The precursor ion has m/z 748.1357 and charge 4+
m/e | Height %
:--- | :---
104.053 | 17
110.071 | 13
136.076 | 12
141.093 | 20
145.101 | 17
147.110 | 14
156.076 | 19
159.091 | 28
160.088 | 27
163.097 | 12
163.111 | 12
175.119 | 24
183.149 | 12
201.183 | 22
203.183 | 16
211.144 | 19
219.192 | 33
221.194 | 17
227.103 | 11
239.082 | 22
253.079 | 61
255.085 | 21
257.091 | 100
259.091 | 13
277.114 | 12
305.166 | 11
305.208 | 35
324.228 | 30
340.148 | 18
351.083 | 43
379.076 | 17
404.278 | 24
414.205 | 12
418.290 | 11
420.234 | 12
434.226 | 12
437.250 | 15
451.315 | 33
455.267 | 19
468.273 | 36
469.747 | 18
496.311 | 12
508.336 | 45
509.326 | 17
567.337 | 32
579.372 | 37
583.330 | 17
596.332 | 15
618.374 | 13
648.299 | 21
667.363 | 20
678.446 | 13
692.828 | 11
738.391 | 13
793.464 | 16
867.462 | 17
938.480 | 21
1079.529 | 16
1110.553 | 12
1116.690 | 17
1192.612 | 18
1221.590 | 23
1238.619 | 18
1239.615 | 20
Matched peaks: 451.32 y1 +K(itraq8), 508.34 y2 +G, 579.37 y3 +A, 678.45 y4 +V, 468.27 b1 +(itraq8)-Y, 596.33 b3 +GA, 667.36 b4 +A, 938.48 b7 +AEA, 104.05 imm(M), 136.08 imm(Y), 305.21 whole tag
Match: (itraq8)-YGAAAEAMEAIELTAEEQEVAGK(itraq8) (highly likely, 90%)
PTMs: an iTRAQ 8-plex tag on the N-terminus and an iTRAQ 8-plex tag on K23; Formula: C115[13C]14H209N31[15N]2O45S; Calculated mass: 2988.5211 Da; Explained intensity: 21%; Protein's organism: Penaeus vannamei; Measured neutral mass: 2988.514 Da

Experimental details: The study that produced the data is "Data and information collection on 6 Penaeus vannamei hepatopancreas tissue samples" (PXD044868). The material is from Penaeus vannamei. Sample details: material: hepatopancreas; treatment: white spot syndrome virus infection; time: 12 h post infection. Digestion of the proteins employed trypsin. Instrument = Q Exactive HF.